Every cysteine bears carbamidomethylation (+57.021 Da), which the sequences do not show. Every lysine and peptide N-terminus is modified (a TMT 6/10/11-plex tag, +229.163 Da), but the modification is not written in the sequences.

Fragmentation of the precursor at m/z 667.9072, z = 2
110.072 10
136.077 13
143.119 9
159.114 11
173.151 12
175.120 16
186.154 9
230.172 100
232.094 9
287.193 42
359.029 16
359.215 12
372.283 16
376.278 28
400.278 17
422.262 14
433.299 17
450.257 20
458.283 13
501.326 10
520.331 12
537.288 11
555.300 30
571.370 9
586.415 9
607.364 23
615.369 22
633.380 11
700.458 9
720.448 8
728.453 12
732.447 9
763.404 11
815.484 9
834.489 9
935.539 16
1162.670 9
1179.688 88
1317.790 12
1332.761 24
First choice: GITNLSSGK - 99%
Molecular formula: C52[13C]8H105N13[15N]2O18
Bonds covered: 8 of 8
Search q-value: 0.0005
Order taken from the database: none
Assigned peaks: 230.172: tag ion | 232.094: SSG internal | 287.193: b1 | 372.283: a2 | 376.278: y1 | 400.278: b2 | 433.299: y2 | 501.326: b3 | 520.331: y3 | 607.364: y4 | 615.369: b4 | 700.458: a5 | 720.448: y5 | 728.453: b5 | 815.484: b6 | 834.489: y6 | 935.539: y7

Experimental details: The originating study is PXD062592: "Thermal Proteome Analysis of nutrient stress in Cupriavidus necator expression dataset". Biological source: Cupriavidus necator H16. Digestion was done with trypsin. Instrument: Q Exactive. Fragment peaks have been charge-reduced to 1+ wherever their charge could be determined.